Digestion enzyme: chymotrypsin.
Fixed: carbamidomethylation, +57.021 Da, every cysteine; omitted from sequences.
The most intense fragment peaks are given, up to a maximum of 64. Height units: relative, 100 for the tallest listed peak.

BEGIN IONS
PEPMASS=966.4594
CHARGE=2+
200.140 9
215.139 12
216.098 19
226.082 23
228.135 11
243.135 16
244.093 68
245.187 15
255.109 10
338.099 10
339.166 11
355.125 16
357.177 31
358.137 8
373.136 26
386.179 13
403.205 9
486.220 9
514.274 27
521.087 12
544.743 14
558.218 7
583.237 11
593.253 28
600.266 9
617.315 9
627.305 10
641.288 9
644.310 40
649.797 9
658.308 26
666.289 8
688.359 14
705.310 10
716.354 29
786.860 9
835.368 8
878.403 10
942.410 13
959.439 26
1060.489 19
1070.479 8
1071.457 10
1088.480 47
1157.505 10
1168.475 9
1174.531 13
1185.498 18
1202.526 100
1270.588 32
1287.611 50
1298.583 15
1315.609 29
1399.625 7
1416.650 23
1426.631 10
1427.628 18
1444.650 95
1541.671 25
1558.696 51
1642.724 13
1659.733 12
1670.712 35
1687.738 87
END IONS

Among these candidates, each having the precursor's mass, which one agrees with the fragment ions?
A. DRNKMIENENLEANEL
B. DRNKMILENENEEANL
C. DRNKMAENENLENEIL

C.

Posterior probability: 99%
Marked peaks:
b10 1202.526
b12 1444.650
b14 1687.738
int EN 244.093
b13 1558.696
y11 1287.611
b9 1088.480
b14-NH3 1670.712
y11-NH3 1270.588
int ENL 357.177
b11 1315.609
b6 716.354
b10-NH3++ 593.253
b4 514.274
b8 959.439
int ENE 373.136
b11++ 658.308
b13-NH3 1541.671
a12 1416.650
int EN-H2O 226.082
a9 1060.489
int EN-CO 216.098
b10-NH3 1185.498
b12-NH3 1427.628
int LE 243.135
int ENE-H2O 355.125
b11-NH3 1298.583
y2 245.187
b9++ 544.743
a6 688.359
a10 1174.531
b3 386.179
b8-NH3 942.410
int LE-CO 215.139
a14 1659.733
int ENL-H2O 339.166
int NL 228.135
b12-H2O 1426.631
b2-NH3 255.109
b5-H2O 627.305
b9-NH3 1071.457
y5 617.315
int ENLE 486.220
int NL-CO 200.140
b11-NH3++ 649.797
int NEN 358.137
b14-H2O++ 835.368
b9-H2O 1070.479